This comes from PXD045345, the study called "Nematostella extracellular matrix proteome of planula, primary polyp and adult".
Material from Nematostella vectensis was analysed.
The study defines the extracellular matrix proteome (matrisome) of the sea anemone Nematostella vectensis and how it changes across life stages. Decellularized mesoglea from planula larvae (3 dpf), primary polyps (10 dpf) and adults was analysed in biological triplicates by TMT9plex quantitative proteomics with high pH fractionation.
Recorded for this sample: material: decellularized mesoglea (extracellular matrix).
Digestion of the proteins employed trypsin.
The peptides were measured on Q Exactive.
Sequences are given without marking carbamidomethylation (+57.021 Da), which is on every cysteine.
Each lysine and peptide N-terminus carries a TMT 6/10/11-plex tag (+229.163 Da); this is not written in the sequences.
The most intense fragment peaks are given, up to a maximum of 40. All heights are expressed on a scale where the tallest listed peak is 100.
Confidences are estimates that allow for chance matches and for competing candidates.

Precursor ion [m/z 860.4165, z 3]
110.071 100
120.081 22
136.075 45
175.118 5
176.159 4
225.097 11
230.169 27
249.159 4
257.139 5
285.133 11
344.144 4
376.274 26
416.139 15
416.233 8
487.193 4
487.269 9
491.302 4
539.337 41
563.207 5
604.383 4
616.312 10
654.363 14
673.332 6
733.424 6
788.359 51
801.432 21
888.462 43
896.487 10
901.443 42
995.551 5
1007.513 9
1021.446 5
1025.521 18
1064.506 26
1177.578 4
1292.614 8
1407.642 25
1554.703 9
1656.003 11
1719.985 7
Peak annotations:
  376.274 y1 +K
  539.337 y2 +Y
  654.363 y3 +D
  801.432 y4 +F
  888.462 y5 +S
  1025.521 y6 +H
  416.233 b2 +GE
  487.269 b3 +A
  616.312 b4 +E
  673.332 b5 +G
  788.359 b6 +D
  901.443 b7 +L
  1064.506 b8 +Y
  1292.614 b10 +ID
  1407.642 b11 +D
  1554.703 b12 +F
  1007.513 y6-H2O
  225.097 internal-HS
  257.139 internal-FH-CO
  285.133 internal-FH
  344.144 internal-IDD
  487.193 internal-DFHS
  110.071 immonium H
  120.081 immonium F
  136.075 immonium Y
  230.169 whole tag
Potential peptides:
* GEAEGDLYIDDFHSFDYK, probability 0.99
Theoretical neutral mass: 2578.2269 Da | Precursor mass error: +0.3 ppm | Matched intensity: 87% | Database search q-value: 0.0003 | Source protein: Glucosidase II subunit alpha (NEMVEDRAFT_v1g238696, A7RJ81) | Protein positions: 779-796 | Organism: Nematostella vectensis | Observed mass: 2578.228 Da